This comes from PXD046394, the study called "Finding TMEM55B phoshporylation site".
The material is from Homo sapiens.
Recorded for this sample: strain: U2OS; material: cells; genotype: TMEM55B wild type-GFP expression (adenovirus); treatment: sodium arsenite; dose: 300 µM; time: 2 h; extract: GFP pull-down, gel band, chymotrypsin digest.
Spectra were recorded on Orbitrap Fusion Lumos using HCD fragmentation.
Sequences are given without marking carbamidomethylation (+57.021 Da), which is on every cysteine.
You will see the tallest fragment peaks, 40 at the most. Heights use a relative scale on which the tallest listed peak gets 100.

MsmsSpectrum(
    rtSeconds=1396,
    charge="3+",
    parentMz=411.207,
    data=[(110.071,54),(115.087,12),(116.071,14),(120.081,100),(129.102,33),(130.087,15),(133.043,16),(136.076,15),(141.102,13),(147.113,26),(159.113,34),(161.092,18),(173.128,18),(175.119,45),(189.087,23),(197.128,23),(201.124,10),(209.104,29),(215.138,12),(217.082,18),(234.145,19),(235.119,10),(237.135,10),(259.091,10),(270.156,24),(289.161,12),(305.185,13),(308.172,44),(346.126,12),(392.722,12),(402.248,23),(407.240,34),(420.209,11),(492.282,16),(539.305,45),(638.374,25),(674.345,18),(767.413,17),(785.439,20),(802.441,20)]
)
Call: TSEEFVHINR
Posterior probability: 99%
Competing matches: -
Modified residues: none
Calculated monoisotopic mass: 1230.5993 Da
Bonds covered: 7 of 9
Source protein: Lipopolysaccharide-responsive and beige-like anchor protein (LRBA, P50851)
Residues: 2399-2408
Order not fixed by the main ion series: T1-S2
Assignments:
120.08 imm(F)
110.07 imm(H)
175.12 y1
539.31 y4
638.37 y5
270.16 y4^2
189.09 b2
402.25 y3
785.44 y6
161.09 a2
217.08 internal SE
346.13 internal SEE
289.16 y2
237.14 internal VH
259.09 internal EE